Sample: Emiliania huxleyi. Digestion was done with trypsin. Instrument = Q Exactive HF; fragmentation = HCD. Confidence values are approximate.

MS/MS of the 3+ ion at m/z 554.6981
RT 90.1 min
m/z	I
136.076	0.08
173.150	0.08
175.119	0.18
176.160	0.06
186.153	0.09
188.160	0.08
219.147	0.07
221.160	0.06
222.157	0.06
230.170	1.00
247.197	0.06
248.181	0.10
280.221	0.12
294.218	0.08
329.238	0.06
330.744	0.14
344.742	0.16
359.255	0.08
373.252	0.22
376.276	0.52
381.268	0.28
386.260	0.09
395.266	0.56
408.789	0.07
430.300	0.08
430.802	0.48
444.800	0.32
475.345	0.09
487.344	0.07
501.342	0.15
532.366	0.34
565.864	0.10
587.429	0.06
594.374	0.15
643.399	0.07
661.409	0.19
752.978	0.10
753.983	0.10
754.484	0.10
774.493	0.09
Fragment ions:
mz,ion
230.17,tag ion
395.27,b3^2
376.28,y1
532.37,y3
444.80,b4^2
661.41,y4
344.74,b2^2
594.37,b7^2
501.34,b5^2
565.86,b6^2
475.35,y2
774.49,y5
386.26,b3-18^2
294.22,b1^2
643.40,y4-18
587.43,b1
First choice: [TMT6plex]-K[TMT6plex]TTVLEGVK[TMT6plex]
Conf.: 99%
Formula: C67[13C]12H139N14[15N]3O20; Theoretical neutral mass: 1661.0696 Da; Precursor mass error: +1.7 ppm; Explained intensity: 58%; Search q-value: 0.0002; Protein: 50S ribosomal protein L10 (EMIHUDRAFT_443529, R1EH59); Location: 51-59; Protein's organism: Emiliania huxleyi; Neutral mass: 1661.072 Da